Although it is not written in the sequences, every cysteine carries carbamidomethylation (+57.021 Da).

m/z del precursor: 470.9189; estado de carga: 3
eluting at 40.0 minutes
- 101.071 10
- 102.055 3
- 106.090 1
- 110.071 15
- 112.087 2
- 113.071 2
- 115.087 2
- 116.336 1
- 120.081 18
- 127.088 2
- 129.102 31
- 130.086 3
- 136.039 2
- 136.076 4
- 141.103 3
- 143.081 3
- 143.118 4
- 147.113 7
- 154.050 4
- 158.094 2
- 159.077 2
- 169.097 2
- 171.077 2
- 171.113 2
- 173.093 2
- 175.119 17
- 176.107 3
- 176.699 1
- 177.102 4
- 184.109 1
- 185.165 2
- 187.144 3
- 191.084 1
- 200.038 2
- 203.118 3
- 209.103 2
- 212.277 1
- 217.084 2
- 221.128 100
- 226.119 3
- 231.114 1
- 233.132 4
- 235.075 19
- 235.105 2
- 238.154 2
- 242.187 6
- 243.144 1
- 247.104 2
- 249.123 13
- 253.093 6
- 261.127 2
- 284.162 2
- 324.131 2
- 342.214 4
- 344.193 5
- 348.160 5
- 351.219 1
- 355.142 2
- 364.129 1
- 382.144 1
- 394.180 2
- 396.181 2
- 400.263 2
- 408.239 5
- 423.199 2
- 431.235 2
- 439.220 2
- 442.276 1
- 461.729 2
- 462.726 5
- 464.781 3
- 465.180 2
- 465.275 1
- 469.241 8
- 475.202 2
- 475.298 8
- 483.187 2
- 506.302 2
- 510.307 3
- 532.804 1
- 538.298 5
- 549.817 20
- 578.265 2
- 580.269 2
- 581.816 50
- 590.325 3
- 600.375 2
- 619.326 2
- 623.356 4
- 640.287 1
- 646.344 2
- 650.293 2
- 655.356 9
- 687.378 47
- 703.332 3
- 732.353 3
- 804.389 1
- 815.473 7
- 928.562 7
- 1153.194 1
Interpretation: TFSM(+15.99)IKPDATKR
Confidence: 99%
Elemental formula: C61H103N17O19S; Calculated mass: 1409.7337 Da; Mass error: +0.8 ppm; Explained intensity: 64%; Bonds covered: 9 of 11; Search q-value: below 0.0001; Measured neutral mass: 1409.735 Da; Order not fixed by the main ion series: A9-K11
Matched peaks: 112.087 (R-NH3 immonium), 120.081 (F immonium), 158.094 (y1-NH3), 173.093 (internal-AT), 175.119 (y1), 221.128 (a2), 231.114 (b2-H2O), 233.132 (internal-M(+15.99)I-CO), 235.075 (internal-SM(+15.99)), 238.154 (y4(2+)), 242.187 (internal-IK), 249.123 (b2), 261.127 (internal-M(+15.99)I), 344.193 (y6(2+)), 348.160 (internal-SM(+15.99)I), 382.144 (internal-FSM(+15.99)), 408.239 (y7(2+)), 464.781 (y8(2+)), 465.180 (b4-H2O), 475.298 (y4), 483.187 (b4), 506.302 (y9-CH4SO(2+)), 538.298 (y9(2+)), 549.817 (y10-CH4SO(2+)), 578.265 (b5-H2O), 581.816 (y10(2+)), 590.325 (y5), 646.344 (y11-H2O(2+)), 655.356 (y11(2+)), 687.378 (y6), 804.389 (b7-NH3), 815.473 (y7), 928.562 (y8)

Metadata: The enzyme used for digestion was trypsin. MS/MS on Orbitrap Exploris 480, fragmentation by HCD.